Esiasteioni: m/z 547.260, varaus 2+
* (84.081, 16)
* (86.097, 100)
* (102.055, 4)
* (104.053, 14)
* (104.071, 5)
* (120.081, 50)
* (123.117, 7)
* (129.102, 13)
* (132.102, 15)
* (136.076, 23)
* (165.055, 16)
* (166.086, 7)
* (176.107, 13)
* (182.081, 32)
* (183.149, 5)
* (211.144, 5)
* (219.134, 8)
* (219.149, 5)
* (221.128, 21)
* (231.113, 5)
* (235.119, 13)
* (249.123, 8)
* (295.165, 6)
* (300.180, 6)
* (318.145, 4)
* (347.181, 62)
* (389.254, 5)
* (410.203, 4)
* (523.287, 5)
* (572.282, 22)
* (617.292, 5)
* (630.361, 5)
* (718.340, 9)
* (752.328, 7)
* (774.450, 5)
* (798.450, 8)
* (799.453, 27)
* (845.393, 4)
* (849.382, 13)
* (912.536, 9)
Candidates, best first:
- FTSWPHVGY: good, 90%
PTMs: none
Formula: C54H68N12O13
Theoretical neutral mass: 1092.5029 Da
Cleavages seen: 3 of 8
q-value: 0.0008
Source protein: Dual E2 ubiquitin-conjugating enzyme/E3 ubiquitin-protein ligase BIRC6 (BIRC6, Q9NR09)
Protein's organism: Homo sapiens
Neutral mass: 1092.505 Da
Order not fixed by the main ion series: F1-T2, S3-W4, P5-G8
Peak annotations:
* (84.081, 16) <unknown>
* (86.097, 100) <unknown>
* (102.055, 4) <unknown>
* (104.053, 14) <unknown>
* (104.071, 5) <unknown>
* (120.081, 50) <imm. F>
* (123.117, 7) <unknown>
* (129.102, 13) <unknown>
* (132.102, 15) <unknown>
* (136.076, 23) <imm. Y>
* (165.055, 16) <unknown>
* (166.086, 7) <unknown>
* (176.107, 13) <unknown>
* (182.081, 32) <y1>
* (183.149, 5) <unknown>
* (211.144, 5) <unknown>
* (219.134, 8) <unknown>
* (219.149, 5) <unknown>
* (221.128, 21) <a2>
* (231.113, 5) <b2-H2O>
* (235.119, 13) <unknown>
* (249.123, 8) <b2>
* (295.165, 6) <unknown>
* (300.180, 6) <unknown>
* (318.145, 4) <b3-H2O>
* (347.181, 62) <unknown>
* (389.254, 5) <unknown>
* (410.203, 4) <unknown>
* (523.287, 5) <unknown>
* (572.282, 22) <y5>
* (617.292, 5) <unknown>
* (630.361, 5) <unknown>
* (718.340, 9) <unknown>
* (752.328, 7) <unknown>
* (774.450, 5) <unknown>
* (798.450, 8) <unknown>
* (799.453, 27) <unknown>
* (845.393, 4) <y7>
* (849.382, 13) <unknown>
* (912.536, 9) <unknown>

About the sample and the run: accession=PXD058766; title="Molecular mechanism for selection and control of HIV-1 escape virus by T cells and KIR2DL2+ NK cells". The study covers Homo sapiens and Human immunodeficiency virus 1. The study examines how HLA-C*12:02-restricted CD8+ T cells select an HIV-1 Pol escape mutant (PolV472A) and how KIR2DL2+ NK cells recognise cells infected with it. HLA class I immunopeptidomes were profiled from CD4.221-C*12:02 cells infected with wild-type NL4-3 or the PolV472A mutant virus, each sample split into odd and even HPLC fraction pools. The peptides under study were measured in the absence of a protease digestion step. Measurements were performed with Q Exactive HF as the instrument.